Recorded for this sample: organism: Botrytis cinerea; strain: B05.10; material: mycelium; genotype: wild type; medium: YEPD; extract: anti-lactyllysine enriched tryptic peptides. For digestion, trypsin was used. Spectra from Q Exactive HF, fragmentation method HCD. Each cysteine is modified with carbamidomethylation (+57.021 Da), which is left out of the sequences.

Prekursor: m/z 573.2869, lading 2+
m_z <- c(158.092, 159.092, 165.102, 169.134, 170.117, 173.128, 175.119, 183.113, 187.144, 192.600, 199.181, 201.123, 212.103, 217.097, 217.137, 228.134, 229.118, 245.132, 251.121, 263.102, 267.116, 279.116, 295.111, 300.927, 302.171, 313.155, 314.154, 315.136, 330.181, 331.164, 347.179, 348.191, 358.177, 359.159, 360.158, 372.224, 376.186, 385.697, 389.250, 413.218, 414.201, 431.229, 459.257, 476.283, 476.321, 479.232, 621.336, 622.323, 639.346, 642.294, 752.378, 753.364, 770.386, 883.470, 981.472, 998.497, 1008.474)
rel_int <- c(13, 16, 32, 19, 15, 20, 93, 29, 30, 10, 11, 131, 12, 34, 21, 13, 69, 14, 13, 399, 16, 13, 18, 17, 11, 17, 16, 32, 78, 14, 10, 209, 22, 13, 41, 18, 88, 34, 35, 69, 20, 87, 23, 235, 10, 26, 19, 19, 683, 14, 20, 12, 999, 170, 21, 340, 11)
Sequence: FDLMYSK[hydroxyisobutyryl]R
Confidence: 0.90
Runners-up: none in contention
Monoisotopic mass: 1144.5587 Da | Bond coverage: 7 of 7 | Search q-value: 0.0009 | Residues the ladder does not order: none
What each peak is:
y1-17	158.09
y1	175.12
int(DL-28)	201.12
int(LM-28)	217.14
int(DL)	229.12
int(LM)	245.13
b2	263.10
int(MY-28)	267.12
int(MY)	295.11
int(SK[hydroxyisobutyryl])	302.17
a3	348.19
b3-18	358.18
int(DLM)	360.16
y2-17	372.22
b3	376.19
y5^2	385.70
y2	389.25
y3-17	459.26
y3	476.28
y4-18	621.34
y4-17	622.32
y4	639.35
y5-18	752.38
y5-17	753.36
y5	770.39
y6	883.47
y7-17	981.47
y7	998.50